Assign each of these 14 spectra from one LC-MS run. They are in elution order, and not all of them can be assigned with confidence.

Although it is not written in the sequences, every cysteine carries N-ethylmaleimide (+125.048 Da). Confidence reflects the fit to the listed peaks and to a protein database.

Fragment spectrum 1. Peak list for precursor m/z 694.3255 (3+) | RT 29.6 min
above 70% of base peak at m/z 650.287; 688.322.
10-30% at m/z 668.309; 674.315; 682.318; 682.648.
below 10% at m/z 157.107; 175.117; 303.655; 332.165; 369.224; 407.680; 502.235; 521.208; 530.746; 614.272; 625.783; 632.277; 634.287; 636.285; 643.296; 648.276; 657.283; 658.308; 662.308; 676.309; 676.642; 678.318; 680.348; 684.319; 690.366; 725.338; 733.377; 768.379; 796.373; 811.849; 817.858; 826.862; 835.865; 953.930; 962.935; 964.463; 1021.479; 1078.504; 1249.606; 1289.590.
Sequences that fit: none found

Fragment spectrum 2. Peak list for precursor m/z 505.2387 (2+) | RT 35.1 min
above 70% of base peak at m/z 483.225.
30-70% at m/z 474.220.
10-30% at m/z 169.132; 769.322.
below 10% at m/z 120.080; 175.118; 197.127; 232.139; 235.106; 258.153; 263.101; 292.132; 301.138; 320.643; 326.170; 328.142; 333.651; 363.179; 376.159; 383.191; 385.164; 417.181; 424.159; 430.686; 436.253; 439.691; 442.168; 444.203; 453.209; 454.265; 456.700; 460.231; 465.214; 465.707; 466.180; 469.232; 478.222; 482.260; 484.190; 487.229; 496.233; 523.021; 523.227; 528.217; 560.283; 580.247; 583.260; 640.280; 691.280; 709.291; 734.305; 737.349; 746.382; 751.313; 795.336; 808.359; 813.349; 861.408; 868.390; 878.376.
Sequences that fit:
  SLVEM[Oxidation]EER with an M+1 precursor | 20%
  FDSVFHEK with an M+1 precursor | 5%
  something unlisted | 75%
Another sequence also explains some of the peaks.
Identified fragments (best match): y1+ 175.12 | p-NH3++ 496.23 | y4+ 580.25 | y5-H2O+ 691.28 | y5+ 709.29 | y6+ 808.36

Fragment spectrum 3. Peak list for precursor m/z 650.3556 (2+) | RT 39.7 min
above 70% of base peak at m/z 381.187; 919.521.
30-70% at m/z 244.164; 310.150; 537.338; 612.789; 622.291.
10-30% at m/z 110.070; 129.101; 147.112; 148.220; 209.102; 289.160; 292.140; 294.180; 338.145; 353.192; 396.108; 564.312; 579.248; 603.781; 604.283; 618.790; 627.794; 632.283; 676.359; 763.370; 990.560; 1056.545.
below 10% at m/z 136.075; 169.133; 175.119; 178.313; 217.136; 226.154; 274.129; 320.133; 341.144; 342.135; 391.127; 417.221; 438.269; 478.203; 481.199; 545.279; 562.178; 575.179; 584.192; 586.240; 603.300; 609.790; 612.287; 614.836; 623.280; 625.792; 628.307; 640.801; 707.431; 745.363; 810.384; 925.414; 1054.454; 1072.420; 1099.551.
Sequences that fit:
  ATHAPDGLPPVPK | 99%
Identified fragments: immonium H 110.07 | y1-H2O+ 129.10 | y1+ 147.11 | internal HA 209.10 | y2-H2O+ 226.15 | y2+ 244.16 | b3-H2O+ 292.14 | internal PPV 294.18 | b3+ 310.15 | internal APDG 341.14 | a4+ 353.19 | b4+ 381.19 | y5+ 537.34 | y11++ 564.31 | y12++ 614.84 | b7-H2O+ 632.28 | b8-H2O+ 745.36 | b8+ 763.37 | y9+ 919.52 | y10+ 990.56 | b11+ 1056.55

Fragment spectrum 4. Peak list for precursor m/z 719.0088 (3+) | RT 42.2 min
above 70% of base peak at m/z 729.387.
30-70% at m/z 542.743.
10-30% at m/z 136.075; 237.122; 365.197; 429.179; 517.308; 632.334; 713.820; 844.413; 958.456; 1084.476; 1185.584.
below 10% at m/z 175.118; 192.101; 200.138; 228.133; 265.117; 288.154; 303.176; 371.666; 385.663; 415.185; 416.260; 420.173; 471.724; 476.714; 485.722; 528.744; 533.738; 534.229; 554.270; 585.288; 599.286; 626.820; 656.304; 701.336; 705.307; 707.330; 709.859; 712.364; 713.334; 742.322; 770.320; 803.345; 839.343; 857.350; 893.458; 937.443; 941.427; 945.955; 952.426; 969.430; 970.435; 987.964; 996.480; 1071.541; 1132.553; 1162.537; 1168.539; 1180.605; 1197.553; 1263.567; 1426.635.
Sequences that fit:
  YTH[Oxidation]QSHSINLNDPDTLQR | 35%
  YTHQSH[Oxidation]SINLNDPDTLQR | 35%
  something unlisted | 30%
The fragments leave the site open.
Identified fragments (best match): immonium Y 136.08 | y1+ 175.12 | internal IN-CO 200.14 | internal IN 228.13 | a2+ 237.12 | b2+ 265.12 | y2+ 303.18 | y6++ 365.20 | b6++ 385.66 | y3+ 416.26 | b7-H2O++ 420.17 | b7++ 429.18 | b8-H2O++ 476.71 | b8++ 485.72 | y4+ 517.31 | b9-H2O++ 533.74 | b9-NH3++ 534.23 | b9++ 542.74 | b10++ 599.29 | y5+ 632.33 | b11++ 656.30 | b12-NH3++ 705.31 | y6-NH3+ 712.36 | p-NH3+++ 713.33 | b12++ 713.82 | y6+ 729.39 | a6+ 742.32 | b6+ 770.32 | b7-H2O+ 839.34 | y7+ 844.41 | b7+ 857.35 | y16-NH3++ 937.44 | y8-NH3+ 941.43 | y16++ 945.96 | b8-H2O+ 952.43 | y8+ 958.46 | b8+ 970.44 | y17-NH3++ 987.96 | y17++ 996.48 | y9+ 1071.54 | b9+ 1084.48 | y10+ 1185.58 | b10+ 1197.55 | b12+ 1426.64

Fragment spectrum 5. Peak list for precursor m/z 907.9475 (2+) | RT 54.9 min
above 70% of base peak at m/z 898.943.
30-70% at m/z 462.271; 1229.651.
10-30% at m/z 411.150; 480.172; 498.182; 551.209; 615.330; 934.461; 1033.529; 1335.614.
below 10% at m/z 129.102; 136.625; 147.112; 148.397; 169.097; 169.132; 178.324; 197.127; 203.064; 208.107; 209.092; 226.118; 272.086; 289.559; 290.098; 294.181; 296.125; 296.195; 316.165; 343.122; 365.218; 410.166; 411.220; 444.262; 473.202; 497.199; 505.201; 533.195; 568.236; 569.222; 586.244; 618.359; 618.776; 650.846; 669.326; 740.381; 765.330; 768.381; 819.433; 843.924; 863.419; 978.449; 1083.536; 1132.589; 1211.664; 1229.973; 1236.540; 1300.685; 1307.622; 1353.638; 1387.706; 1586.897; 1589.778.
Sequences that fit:
  QPSN[Deamidated]SAPVVDSNGVPAFK | 95%
Identified fragments: y1-H2O+ 129.10 | y1+ 147.11 | internal AP 169.10 | internal PV-CO 169.13 | internal PV 197.13 | internal SN[Deamidated] 203.06 | b2-H2O+ 208.11 | b2-NH3+ 209.09 | b2+ 226.12 | internal SN[Deamidated]S-H2O 272.09 | internal SN[Deamidated]S 290.10 | y2+ 294.18 | b3-NH3+ 296.13 | internal PVV 296.20 | internal PAF 316.17 | y3+ 365.22 | b4-H2O+ 410.17 | b4-NH3+ 411.15 | internal PVVD 411.22 | y4-H2O+ 444.26 | y4+ 462.27 | b5-H2O+ 497.20 | b5-NH3+ 498.18 | b6-H2O+ 568.24 | b6-NH3+ 569.22 | b6+ 586.24 | y12++ 615.33 | y6+ 618.36 | y13++ 650.85 | y8+ 819.43 | y17++ 843.92 | b9-H2O+ 863.42 | p-H2O++ 898.94 | y9+ 934.46 | b10-H2O+ 978.45 | y10+ 1033.53 | y11+ 1132.59 | y12+ 1229.65 | b13-H2O+ 1236.54 | y13+ 1300.69 | b14-H2O+ 1335.61 | y14+ 1387.71 | y16+ 1589.78

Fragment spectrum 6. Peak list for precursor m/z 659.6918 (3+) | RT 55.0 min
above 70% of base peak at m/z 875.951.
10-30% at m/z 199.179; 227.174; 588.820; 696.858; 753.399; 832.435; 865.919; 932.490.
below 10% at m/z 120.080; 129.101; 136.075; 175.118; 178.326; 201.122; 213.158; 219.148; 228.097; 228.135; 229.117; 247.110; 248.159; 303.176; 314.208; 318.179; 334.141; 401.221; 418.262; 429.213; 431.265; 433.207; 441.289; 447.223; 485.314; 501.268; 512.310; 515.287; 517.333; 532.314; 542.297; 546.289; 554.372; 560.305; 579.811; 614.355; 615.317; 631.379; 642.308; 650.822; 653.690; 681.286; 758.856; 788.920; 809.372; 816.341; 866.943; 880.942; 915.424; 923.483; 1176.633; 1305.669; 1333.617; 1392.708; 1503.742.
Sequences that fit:
  ILSSAISEPDRYQVGLTK | 99%
Identified fragments: y1-H2O+ 129.10 | immonium Y 136.08 | a2+ 199.18 | y4-NH3++ 201.12 | b2+ 227.17 | internal QV 228.14 | y2+ 248.16 | b3+ 314.21 | y4+ 418.26 | y5+ 517.33 | y10-H2O++ 579.81 | y10++ 588.82 | p-H2O+++ 653.69 | y12++ 696.86 | y13++ 753.40 | y14++ 788.92 | y15++ 832.44 | y16-H2O++ 866.94 | y16++ 875.95 | y17-H2O++ 923.48 | y17++ 932.49 | y10+ 1176.63 | y11+ 1305.67 | y12+ 1392.71

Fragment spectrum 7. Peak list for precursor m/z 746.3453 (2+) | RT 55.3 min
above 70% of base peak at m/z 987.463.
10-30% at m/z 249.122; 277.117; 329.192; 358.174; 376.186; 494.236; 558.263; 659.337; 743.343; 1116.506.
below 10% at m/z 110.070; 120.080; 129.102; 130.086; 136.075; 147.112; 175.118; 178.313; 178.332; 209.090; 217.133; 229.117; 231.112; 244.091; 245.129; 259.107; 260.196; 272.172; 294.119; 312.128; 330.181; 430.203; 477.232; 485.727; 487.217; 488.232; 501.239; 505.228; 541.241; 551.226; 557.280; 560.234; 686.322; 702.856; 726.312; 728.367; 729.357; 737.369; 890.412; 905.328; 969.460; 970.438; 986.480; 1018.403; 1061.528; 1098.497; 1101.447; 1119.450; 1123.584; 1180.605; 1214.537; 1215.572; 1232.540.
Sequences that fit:
  EFVEPFGQGGN[Deamidated]GPR | 98%
Identified fragments: immonium F 120.08 | y1+ 175.12 | internal PF-CO 217.13 | internal VE 229.12 | internal PF 245.13 | a2+ 249.12 | b2-H2O+ 259.11 | y2+ 272.17 | b2+ 277.12 | y3+ 329.19 | b3-H2O+ 358.17 | b3+ 376.19 | a4+ 477.23 | y10-NH3++ 485.73 | b4-H2O+ 487.22 | y10++ 494.24 | y5+ 501.24 | b4+ 505.23 | y6-NH3+ 541.24 | y6+ 558.26 | y7+ 686.32 | y8-NH3+ 726.31 | y8+ 743.34 | y9+ 890.41 | y10-NH3+ 970.44 | y10+ 987.46 | y11-H2O+ 1098.50 | y11+ 1116.51 | y12+ 1215.57

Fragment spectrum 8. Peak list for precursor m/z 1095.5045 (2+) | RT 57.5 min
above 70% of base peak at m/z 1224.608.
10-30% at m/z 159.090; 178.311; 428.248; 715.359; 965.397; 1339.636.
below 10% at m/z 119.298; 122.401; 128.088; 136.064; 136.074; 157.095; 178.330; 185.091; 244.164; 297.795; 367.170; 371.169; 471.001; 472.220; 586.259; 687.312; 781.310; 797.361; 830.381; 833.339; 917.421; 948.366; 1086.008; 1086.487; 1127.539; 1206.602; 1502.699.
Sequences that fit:
  SPWTNTYDPPLSDGTEPSPK with an M+1 precursor | 99%
Identified fragments: immonium Y 136.07 | a2+ 157.10 | immonium W 159.09 | b2+ 185.09 | y2+ 244.16 | b3+ 371.17 | y4+ 428.25 | b4+ 472.22 | b5+ 586.26 | b6+ 687.31 | y7+ 715.36 | y8+ 830.38 | b7-NH3+ 833.34 | y9+ 917.42 | b8-NH3+ 948.37 | b8+ 965.40 | p-H2O++ 1086.01 | p-NH3++ 1086.49 | y11+ 1127.54 | y12-H2O+ 1206.60 | y12+ 1224.61 | y13+ 1339.64 | y14+ 1502.70

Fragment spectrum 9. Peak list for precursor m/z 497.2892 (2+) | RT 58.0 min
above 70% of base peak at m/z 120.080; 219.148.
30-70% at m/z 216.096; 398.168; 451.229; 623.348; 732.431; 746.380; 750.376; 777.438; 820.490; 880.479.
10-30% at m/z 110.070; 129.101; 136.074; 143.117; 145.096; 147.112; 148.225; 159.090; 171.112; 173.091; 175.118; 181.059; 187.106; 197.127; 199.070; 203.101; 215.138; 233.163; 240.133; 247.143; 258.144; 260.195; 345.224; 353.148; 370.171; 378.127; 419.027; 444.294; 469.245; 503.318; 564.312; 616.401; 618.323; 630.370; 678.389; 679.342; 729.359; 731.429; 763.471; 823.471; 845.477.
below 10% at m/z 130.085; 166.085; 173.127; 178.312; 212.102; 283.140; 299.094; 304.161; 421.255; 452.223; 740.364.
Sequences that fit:
  IGSLGILHPS | 65%
  ATGFLGTVVK with an M+1 precursor | 20%
  something unlisted | 15%
Another sequence also explains some of the peaks.
Identified fragments (best match): immonium H 110.07 | a2+ 143.12 | b2+ 171.11 | y2+ 203.10 | b3-H2O+ 240.13 | b3+ 258.14 | y6+ 623.35 | y8+ 823.47 | y9+ 880.48

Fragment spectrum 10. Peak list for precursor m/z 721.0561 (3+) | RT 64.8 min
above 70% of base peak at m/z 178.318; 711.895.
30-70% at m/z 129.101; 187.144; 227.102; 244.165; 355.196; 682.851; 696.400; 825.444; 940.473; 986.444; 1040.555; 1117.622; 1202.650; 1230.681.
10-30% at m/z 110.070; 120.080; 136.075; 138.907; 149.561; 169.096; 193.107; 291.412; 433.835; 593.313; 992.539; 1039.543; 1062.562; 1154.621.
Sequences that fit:
  TLASIAAPAPEVVDEPQVQPK with an M+1 precursor | 90%
Identified fragments: y1-H2O+ 129.10 | a2+ 187.14 | y2+ 244.17 | b4-H2O+ 355.20 | y12++ 682.85 | y6+ 696.40 | y7+ 825.44 | y8+ 940.47 | y9+ 1039.54 | y9+ 13C 1040.56

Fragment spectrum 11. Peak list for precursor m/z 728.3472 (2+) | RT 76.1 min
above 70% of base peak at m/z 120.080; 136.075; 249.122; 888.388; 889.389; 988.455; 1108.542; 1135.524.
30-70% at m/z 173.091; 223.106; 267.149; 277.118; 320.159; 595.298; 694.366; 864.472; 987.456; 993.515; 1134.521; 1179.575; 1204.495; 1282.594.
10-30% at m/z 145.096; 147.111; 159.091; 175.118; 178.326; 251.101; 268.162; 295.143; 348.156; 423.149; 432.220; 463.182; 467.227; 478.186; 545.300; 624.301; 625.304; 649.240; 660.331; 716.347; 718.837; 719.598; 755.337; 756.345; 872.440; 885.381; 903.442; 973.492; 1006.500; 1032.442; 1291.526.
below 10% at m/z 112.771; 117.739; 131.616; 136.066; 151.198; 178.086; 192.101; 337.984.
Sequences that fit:
  TAFFVCDIQER with an M+2 precursor | 99%
Identified fragments: immonium F 120.08 | a2+ 145.10 | b2+ 173.09 | y1+ 175.12 | b3+ 320.16 | y3+ 432.22 | b4+ 467.23 | y4+ 545.30 | y5+ 660.33 | p-NH3++ 718.84 | y6+ 888.39 | y6+ 13C 889.39 | y7+ 987.46 | y7+ 13C 988.46 | y8+ 1134.52 | y8+ 13C 1135.52

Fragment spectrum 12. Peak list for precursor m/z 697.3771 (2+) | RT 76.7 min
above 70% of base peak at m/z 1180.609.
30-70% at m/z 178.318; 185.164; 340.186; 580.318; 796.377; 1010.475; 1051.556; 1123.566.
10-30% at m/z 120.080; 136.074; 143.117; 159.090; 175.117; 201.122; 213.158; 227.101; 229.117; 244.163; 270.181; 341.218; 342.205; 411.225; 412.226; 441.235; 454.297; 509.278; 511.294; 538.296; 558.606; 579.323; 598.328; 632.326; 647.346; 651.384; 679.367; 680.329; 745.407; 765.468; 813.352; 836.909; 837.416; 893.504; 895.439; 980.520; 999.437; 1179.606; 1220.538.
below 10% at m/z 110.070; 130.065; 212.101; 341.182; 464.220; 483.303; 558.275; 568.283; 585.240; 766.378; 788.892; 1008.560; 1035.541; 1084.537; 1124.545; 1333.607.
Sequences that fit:
  VLGDDQ[Deamidated]LISYLR with an M+1 precursor | 40%
  DLIASSNIGFISR with an M+1 precursor | 15%
  VLGDDQLISYLR with an M+2 precursor | 10%
  something unlisted | 35%
Identified fragments (best match): immonium Y 136.07 | y1+ 175.12 | a2+ 185.16 | b2+ 213.16 | b3+ 270.18 | y4+ 538.30 | y11++ 647.35 | y5+ 651.38 | y7+ 893.50 | y9+ 1123.57

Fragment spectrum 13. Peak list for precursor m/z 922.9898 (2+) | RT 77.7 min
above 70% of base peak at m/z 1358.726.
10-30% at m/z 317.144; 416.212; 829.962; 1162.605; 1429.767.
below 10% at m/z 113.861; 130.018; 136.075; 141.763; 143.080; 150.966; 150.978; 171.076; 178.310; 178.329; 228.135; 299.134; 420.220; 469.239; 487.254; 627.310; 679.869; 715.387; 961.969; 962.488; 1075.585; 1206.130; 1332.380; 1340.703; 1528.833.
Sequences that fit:
  STQVAPVSLSNIEVSWK | 90%
Identified fragments: b2-H2O+ 171.08 | internal QV 228.14 | b3-H2O+ 299.13 | b3+ 317.14 | b4+ 416.21 | y3+ 420.22 | b5-H2O+ 469.24 | b5+ 487.25 | y12++ 679.87 | y13++ 715.39 | y8+ 962.49 | y9+ 1075.59 | y10+ 1162.61 | y12-H2O+ 1340.70 | y12+ 1358.73 | y13+ 1429.77 | y14+ 1528.83

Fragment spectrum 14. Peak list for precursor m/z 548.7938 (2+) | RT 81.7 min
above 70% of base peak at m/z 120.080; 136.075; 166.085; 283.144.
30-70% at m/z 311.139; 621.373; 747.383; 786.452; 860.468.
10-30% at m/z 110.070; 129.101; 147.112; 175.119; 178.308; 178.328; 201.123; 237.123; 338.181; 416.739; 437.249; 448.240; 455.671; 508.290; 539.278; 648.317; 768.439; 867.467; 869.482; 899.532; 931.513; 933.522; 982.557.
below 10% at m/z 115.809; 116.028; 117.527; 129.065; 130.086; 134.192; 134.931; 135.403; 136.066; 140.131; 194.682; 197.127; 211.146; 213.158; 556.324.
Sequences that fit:
  YFISHVLAF | 99%
Identified fragments: immonium H 110.07 | immonium F 120.08 | immonium Y 136.08 | y1+ 166.09 | internal IS 201.12 | internal VL 213.16 | y2+ 237.12 | a2+ 283.14 | b2+ 311.14 | internal ISH 338.18 | internal ISHV 437.25 | b5+ 648.32 | b6+ 747.38 | y7-H2O+ 768.44 | y7+ 786.45 | b7+ 860.47 | b8+ 931.51 | y8+ 933.52

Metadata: The study's record names Yarrowia lipolytica and Rhodotorula toruloides. Conditions of this sample: strain: IFO0880; material: cells; method: label-free data-dependent acquisition, Orbitrap Fusion Lumos. Protease used: trypsin. Method used for fragmentation: HCD.